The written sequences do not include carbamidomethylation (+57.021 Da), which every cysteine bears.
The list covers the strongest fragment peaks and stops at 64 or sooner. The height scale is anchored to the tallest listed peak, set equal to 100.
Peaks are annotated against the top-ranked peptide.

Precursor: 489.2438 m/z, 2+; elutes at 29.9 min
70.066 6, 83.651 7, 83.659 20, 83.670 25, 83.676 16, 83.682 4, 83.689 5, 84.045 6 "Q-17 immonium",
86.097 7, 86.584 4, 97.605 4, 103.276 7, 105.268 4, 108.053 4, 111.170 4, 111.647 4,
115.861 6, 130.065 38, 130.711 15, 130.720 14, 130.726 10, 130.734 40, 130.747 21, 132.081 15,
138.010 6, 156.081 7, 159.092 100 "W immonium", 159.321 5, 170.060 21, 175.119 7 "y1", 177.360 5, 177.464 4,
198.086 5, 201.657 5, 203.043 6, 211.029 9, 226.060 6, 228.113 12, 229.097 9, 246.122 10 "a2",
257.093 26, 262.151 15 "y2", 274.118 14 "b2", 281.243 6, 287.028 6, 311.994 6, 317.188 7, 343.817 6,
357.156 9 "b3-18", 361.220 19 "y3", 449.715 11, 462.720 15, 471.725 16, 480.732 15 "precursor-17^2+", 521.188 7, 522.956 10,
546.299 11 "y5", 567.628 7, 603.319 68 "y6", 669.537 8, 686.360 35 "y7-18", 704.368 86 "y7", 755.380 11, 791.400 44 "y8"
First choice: WSTGGQVSR (firm, 99%)
Mods: none; Formula: C41H64N14O14; Mass error: +0.4 ppm; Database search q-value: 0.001; From protein: N-terminal kinase-like protein (SCYL1, Q96KG9); Protein positions: 666-674; Taxon: Homo sapiens; Measured neutral mass: 976.473 Da; Residues whose order the peaks leave open: G5-Q6

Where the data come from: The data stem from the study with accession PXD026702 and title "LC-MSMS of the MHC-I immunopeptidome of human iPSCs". Organism: Homo sapiens. Sample details: strain: Fibro-iPSC; material: cells; treatment: untreated; extract: MHC class I immunoprecipitation (W6/32). The spectra come from peptides that were not subjected to protease digestion. The instrument was Q Exactive HF.